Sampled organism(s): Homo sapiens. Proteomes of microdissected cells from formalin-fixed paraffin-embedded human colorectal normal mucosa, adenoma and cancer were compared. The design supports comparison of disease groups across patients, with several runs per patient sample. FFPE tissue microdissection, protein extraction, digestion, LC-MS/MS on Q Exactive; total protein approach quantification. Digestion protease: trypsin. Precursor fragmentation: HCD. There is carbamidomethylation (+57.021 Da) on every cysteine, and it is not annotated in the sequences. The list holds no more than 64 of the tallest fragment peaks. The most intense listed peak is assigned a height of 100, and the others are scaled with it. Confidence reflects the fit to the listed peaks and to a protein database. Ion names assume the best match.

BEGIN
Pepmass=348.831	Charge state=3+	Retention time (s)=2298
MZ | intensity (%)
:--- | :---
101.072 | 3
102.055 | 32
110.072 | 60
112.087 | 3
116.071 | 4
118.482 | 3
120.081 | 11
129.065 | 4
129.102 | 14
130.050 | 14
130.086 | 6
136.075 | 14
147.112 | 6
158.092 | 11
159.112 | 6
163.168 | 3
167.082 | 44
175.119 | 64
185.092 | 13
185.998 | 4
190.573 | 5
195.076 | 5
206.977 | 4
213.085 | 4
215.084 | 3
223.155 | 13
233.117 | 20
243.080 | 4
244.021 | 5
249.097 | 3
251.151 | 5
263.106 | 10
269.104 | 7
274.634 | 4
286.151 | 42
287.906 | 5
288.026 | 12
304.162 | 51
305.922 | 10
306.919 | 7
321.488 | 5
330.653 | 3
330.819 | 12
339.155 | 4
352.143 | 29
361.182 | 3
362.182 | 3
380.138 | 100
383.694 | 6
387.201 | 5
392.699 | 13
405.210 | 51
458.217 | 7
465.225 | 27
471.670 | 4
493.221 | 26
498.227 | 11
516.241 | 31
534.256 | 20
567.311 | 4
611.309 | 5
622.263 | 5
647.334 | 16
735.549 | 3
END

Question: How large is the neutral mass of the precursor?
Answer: The expression (m/z − 1.00728) × 3 evaluates to 1043.471 Da.

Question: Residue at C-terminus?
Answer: The residue is arginine (R).

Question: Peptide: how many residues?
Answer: It contains 8 residues.

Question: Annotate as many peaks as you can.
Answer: 175.119 -> y1, 304.162 -> y2, 405.210 -> y3, 534.256 -> y4, 647.334 -> y5, 392.699 -> y6 2+, 458.217 -> y7 2+, 158.092 -> y1-NH3, 286.151 -> y2-H2O, 387.201 -> y3-H2O, 516.241 -> y4-H2O, 383.694 -> y6-H2O 2+, 243.080 -> b2-H2O, 380.138 -> b3-H2O, 190.573 -> b3-H2O 2+, 493.221 -> b4-H2O, 622.263 -> b5-H2O, 102.055 -> a1, 223.155 -> int. HI-CO, 251.151 -> int. HI, 269.104 -> int. MH, 110.072 -> immonium H, 112.087 -> immonium R-NH3

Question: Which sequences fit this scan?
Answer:
1) EMHIETER	99%

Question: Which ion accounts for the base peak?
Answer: m/z 380.138, ion b3-H2O, the first 3 residues (EMH), charge 1+ after loss of water.